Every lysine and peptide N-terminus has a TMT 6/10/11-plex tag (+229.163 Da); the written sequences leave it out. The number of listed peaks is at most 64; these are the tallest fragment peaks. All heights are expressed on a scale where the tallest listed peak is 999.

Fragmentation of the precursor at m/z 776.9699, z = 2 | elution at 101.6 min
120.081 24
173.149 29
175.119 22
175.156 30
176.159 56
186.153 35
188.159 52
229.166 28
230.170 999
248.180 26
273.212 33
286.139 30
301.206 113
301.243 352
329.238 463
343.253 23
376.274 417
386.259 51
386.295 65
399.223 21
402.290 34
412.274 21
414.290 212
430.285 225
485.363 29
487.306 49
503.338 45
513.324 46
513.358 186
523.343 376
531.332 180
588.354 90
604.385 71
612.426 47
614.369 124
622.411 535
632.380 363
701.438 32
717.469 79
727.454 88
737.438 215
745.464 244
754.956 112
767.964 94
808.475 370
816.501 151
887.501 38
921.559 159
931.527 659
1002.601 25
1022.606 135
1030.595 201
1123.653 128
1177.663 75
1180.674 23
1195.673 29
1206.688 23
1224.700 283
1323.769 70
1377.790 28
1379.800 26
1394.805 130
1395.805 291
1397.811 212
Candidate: VTTTIADVFK
Chance of being right: 0.99
Chemical formula: C66[13C]8H123N13[15N]2O20; Theoretical neutral mass: 1551.9278 Da; Mass error: -1.6 ppm; Bond coverage: 9 of 9; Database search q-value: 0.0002; From protein: Secretory 24CD, isoform C (Sec24CD, M9PC99); Protein's organism: Drosophila melanogaster; Observed mass: 1551.925 Da
Peak assignments: 230.170 whole tag; 931.527 b7; 622.411 y3; 329.238 b1; 376.274 y1; 523.343 y2; 808.475 y5; 632.380 b4; 301.243 a1; 1224.700 y9; 745.464 b5; 430.285 b2; 737.438 y4; 1030.595 b8; 531.332 b3; 921.559 y6; 816.501 b6; 1022.606 y7; 1123.653 y8; 614.369 b4-H2O; 767.964 p-H2O(2+); 727.454 b5-H2O; 717.469 a5; 1177.663 b9; 604.385 a4; 513.324 b3-H2O; 503.338 a3; 402.290 a2; 286.139 internal-ADV; 1002.601 a8; 120.081 immonium F; 1206.688 y9-H2O; 412.274 b2-H2O; 399.223 internal-IADV

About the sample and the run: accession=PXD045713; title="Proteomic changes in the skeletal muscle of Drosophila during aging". The analysed material came from Drosophila melanogaster. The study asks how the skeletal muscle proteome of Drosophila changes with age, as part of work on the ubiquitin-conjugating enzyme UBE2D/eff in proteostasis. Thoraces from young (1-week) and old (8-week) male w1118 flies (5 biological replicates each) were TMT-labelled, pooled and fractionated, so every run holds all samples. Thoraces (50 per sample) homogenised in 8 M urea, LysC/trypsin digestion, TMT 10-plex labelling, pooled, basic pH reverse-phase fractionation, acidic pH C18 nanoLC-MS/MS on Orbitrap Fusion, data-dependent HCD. Sample details: run type: fraction series; strain: w1118; material: thorax (skeletal muscle), male; mixed conditions: age 1 week and 8 weeks; fraction: 5. Protease for the digest: trypsin. The spectra come from Orbitrap Fusion, and fragmentation was by HCD.